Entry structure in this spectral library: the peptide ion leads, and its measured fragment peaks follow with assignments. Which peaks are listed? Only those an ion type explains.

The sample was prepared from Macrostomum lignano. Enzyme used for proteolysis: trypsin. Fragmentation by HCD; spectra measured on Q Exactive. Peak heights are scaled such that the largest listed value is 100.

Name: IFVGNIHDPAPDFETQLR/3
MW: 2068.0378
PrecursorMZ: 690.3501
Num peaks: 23
101.072 9 imm Q
110.072 45 imm H
120.081 100 imm F
175.119 20 y1
185.093 7 internal-DP-28
213.087 19 internal-DP
233.165 100 a2
253.093 37 internal-HD
261.160 49 b2
271.140 18 internal-VGN
366.177 9 internal-IHD
422.215 8 internal-GNIH
503.255 11 y8^2
517.309 21 y4
646.353 13 y5
713.341 9 y12^2
793.421 35 y6
855.415 8 y15^2
904.952 11 y16^2
908.446 15 y7
1005.497 38 y8
1173.592 80 y10
1288.620 15 y11
Certainty: highly likely

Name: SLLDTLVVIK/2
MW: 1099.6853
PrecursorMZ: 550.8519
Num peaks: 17
129.102 2 y1-18
130.086 3 y1-17
147.113 11 y1
173.129 100 a2
183.113 3 b2-18
201.124 31 b2
215.139 3 internal-TL
312.156 8 internal-LDT-18
314.208 4 b3
330.166 10 internal-LDT
359.267 12 y3
429.235 14 b4
458.333 7 y4
571.418 3 y5
672.467 3 y6
787.493 11 y7
900.575 11 y8
Certainty: almost certain

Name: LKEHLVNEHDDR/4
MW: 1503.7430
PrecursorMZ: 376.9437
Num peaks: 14
102.056 28 imm E
110.072 100 imm H
112.087 6 imm R-17
158.092 9 y1-17
175.119 59 y1
271.620 8 y4^2
290.146 24 y2
393.162 7 y6^2
405.172 14 y3
442.696 6 y7^2
542.228 9 y4
671.276 6 y5
785.321 13 y6
884.383 7 y7
Certainty: almost certain